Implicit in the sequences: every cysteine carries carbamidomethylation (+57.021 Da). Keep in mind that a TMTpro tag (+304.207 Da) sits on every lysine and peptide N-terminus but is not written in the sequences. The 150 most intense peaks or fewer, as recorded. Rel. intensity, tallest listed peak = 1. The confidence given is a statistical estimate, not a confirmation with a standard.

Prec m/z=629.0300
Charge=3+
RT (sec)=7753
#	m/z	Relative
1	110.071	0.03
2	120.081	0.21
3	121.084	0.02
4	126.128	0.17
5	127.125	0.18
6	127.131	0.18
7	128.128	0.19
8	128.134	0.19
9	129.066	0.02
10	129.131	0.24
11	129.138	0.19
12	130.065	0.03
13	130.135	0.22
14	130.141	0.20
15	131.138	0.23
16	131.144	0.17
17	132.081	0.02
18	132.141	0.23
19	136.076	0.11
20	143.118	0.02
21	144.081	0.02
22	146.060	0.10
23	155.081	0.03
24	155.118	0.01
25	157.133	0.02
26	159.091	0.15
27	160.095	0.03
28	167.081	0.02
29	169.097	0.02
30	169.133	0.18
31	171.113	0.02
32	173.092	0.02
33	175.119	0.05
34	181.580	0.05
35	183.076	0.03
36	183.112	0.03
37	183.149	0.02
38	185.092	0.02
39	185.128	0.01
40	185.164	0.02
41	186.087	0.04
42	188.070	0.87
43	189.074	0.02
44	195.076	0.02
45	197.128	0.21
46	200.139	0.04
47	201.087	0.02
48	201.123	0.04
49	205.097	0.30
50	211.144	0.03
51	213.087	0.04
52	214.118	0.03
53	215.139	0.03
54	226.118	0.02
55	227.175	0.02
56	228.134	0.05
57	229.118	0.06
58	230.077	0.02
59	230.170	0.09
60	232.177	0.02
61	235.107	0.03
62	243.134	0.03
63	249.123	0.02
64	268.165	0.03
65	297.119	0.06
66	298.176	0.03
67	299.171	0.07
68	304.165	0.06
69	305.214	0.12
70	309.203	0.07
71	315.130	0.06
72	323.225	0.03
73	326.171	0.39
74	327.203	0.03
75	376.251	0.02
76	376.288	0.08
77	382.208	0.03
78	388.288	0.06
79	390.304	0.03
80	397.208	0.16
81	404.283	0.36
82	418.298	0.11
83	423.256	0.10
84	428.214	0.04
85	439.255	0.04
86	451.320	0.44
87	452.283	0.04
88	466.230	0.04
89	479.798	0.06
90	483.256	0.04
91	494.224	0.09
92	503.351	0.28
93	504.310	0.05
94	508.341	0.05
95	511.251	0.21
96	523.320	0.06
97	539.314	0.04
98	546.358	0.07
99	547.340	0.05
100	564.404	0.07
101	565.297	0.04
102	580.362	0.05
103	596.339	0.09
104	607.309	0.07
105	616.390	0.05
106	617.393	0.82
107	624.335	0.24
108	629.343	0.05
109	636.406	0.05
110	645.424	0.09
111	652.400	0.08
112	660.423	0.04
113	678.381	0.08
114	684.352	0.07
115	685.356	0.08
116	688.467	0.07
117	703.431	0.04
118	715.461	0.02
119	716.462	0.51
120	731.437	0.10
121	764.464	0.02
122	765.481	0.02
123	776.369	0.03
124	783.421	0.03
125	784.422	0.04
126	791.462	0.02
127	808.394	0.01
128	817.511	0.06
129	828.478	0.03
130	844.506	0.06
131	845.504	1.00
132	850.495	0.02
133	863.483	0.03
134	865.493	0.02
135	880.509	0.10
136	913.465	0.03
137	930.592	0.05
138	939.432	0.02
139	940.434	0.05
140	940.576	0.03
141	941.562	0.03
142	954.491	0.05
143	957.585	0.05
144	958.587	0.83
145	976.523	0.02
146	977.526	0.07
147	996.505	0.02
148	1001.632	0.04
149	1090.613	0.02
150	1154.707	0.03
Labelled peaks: reporter = 126.128 | reporter = 127.125 | reporter = 127.131 | reporter = 128.128 | reporter = 128.134 | reporter = 129.131 | reporter = 129.138 | reporter = 130.135 | reporter = 130.141 | reporter = 131.138 | reporter = 131.144 | reporter = 132.141 | Imm-W = 159.091 | Imm-W isotope = 160.095 | y1 = 205.097 | internal-EAN-18 = 297.119 | internal-ANL = 299.171 | y2 = 304.165 | cleaved tag = 305.214 | internal-EAN = 315.130 | internal-PVE = 326.171 | internal-NLV = 327.203 | a1 = 376.288 | internal-PVEA = 397.208 | b1 = 404.283 | internal-EANL = 428.214 | internal-VELP = 439.255 | b2 = 503.351 | internal-PVEAN = 511.251 | b3 = 617.393 | internal-PVEANL = 624.335 | a4 = 688.467 | b4 = 716.462 | a5 = 817.511 | b5-17 = 828.478 | b5 = 845.504 | a6 = 930.592 | b6-18 = 940.576 | b6-17 = 941.562 | b6 = 958.587 | b8 = 1154.707
Candidate peptides:
1. VVNVELPVEANLVW, 99%
Modifications: only the fixed ones
Elemental formula: C82[13C]7H142N18[15N]2O24
Matched intensity: 58%
Backbone bonds with an ion: 9 of 13
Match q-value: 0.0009
Source protein: Heat shock protein 105 kDa (Hsph1, Q61699)
Protein's organism: Mus musculus
Specificity: one end was not made by the enzyme
Residues whose order the peaks leave open: P7-V8, E9-L12

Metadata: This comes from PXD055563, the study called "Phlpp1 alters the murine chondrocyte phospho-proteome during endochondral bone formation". The specimen is from Mus musculus. Experimental condition: material: chondrocytes; extract: total protein (unenriched); fraction: 06. enzyme=trypsin. Spectra were acquired on Orbitrap Fusion Lumos.